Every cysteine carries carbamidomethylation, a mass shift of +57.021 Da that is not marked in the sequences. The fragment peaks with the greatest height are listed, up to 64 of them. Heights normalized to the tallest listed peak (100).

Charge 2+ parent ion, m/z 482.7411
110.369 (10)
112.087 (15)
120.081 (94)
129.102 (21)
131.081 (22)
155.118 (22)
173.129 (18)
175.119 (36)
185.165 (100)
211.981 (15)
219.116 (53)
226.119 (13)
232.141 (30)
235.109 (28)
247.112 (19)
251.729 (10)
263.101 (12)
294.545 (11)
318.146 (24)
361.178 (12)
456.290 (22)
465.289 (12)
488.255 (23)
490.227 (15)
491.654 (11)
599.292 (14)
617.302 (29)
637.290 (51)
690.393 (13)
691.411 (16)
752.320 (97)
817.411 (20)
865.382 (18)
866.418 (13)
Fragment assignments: 112.087: imm(R-NH3), 120.081: imm(F), 175.119: y1, 185.165: a2, 232.141: y2, 235.109: internal-DF-CO, 263.101: internal-DF, 361.178: y3, 490.227: y4, 637.290: y5, 752.320: y6
Sequence: VLDFEEGR - confident
Mods: none; Formula: C42H65N11O15; Calculated mass: 963.4662 Da; Error: +1.5 ppm; Bond coverage: 6 of 7; Protein: 3-hydroxyacyl-[acyl-carrier-protein] dehydratase FabZ (fabZ, P0A6Q8); Organism: Escherichia coli

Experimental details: The enzyme used for digestion was trypsin. Acquired on Q Exactive HF.